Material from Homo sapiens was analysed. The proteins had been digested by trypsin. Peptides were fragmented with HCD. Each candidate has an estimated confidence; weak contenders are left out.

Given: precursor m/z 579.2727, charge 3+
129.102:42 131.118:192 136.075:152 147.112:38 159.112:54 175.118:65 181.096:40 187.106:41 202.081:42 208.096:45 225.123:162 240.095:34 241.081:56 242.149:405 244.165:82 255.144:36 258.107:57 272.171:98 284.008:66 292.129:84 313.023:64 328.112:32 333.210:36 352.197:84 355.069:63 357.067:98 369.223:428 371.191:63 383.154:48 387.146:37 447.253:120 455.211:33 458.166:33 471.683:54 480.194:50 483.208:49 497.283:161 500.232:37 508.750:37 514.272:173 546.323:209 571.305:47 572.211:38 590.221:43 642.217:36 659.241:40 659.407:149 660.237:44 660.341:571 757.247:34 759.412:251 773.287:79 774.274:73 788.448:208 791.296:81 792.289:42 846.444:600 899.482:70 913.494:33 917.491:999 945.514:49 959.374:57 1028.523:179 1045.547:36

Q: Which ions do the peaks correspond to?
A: 175.118 = y1 +R | 272.171 = y2 +P | 369.223 = y3 +P | 497.283 = y4 +Q | 660.341 = y5 +Y | 759.412 = y6 +V | 846.444 = y7 +S | 945.514 = y8 +V | 258.107 = b2 +QE | 590.221 = b5 +SMN | 791.296 = b7 +SN | 255.144 = y2-NH3 | 352.197 = y3-NH3 | 240.095 = b2-H2O | 241.081 = b2-NH3 | 328.112 = b3-NH3 | 458.166 = b4-H2O | 572.211 = b5-H2O | 659.241 = b6-H2O | 773.287 = b7-H2O | 774.274 = b7-NH3 | 159.112 = internal-VS-CO | 187.106 = internal-VS | 202.081 = internal-NS | 292.129 = internal-YQ | 136.075 = immonium Y

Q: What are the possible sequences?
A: QESMNSNVSVYQPPR, confident

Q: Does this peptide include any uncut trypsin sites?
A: No, none.

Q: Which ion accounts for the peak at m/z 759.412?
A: The ion y6 gives the peak at m/z 759.412; it corresponds to the last 6 residues (VYQPPR), charge 1+.

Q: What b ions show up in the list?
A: b2, b5 and b7.